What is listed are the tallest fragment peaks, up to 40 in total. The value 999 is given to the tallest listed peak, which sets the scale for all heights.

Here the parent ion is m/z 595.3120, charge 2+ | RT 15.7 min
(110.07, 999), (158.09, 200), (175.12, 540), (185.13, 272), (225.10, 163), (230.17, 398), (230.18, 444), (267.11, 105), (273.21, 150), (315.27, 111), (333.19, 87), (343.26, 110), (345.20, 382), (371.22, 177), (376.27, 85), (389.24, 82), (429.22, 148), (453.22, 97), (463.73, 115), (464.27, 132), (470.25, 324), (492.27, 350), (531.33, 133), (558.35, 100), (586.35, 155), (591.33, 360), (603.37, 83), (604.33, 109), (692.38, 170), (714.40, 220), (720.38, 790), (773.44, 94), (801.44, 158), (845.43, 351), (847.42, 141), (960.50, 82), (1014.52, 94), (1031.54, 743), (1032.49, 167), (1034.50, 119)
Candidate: (tmt)-DFVEHSAR [0.99]
Modifications: a TMT 6/10/11-plex tag on the N-terminus; Elemental formula: C49[13C]4H81N14[15N]O16; Matched intensity: 60%; Cleavages seen: 6 of 7; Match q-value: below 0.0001; Protein: Phosphoenolpyruvate carboxykinase [GTP], mitochondrial (PCK2, Q16822); Position in protein: 46-53; Taxon: Homo sapiens; Order not fixed by the main ion series: S6-A7
Assigned peaks: Imm-H at 110.07 | b4 at 720.38 | y1 at 175.12 | cleaved tag at 230.17 | b1 at 345.20 | b3 at 591.33 | y7 at 845.43 | b2 at 492.27 | y4 at 470.25 | y1-NH3 at 158.09 | a4 at 692.38 | int(HS) at 225.10 | b5++ at 429.22 | a2 at 464.27 | b6-H2O++ at 463.73 | int(EH) at 267.11 | y4-NH3 at 453.22 | y3 at 333.19

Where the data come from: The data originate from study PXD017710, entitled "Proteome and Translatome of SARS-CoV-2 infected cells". Material from Homo sapiens was analysed. Sample conditions: run type: fraction series; material: cells; fraction: 2. Protease used: trypsin. The measurements used Q Exactive HF as the mass spectrometer and HCD for fragmentation.